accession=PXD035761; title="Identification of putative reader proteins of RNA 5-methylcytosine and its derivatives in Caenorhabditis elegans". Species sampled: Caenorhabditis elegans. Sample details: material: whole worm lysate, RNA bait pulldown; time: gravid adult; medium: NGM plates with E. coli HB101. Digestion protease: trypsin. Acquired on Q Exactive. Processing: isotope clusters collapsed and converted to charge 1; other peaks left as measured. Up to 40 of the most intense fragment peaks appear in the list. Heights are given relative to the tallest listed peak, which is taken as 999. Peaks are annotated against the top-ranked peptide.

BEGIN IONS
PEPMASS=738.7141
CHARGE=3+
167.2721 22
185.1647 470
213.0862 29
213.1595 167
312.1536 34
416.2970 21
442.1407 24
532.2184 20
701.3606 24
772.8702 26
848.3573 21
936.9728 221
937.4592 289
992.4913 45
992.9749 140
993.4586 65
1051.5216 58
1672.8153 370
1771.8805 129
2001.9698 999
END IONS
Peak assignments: 185.1647 a2, 213.1595 b2, 416.2970 y3, 936.9728 y15(2+), 992.4913 y16-H2O(2+), 992.9749 y16-NH3(2+), 1672.8153 y13, 1771.8805 y14, 2001.9698 y16
Proposed peptides: {"LVETVNNNFSERHEEIRK": "90%"}
Mods: none | Chemical formula: C94H152N30O32 | Calculated monoisotopic mass: 2213.1189 Da | Precursor mass error: +0.7 ppm | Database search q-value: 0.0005 | Order not shown by the fragments: L1-V2, N6-E15, I16-K18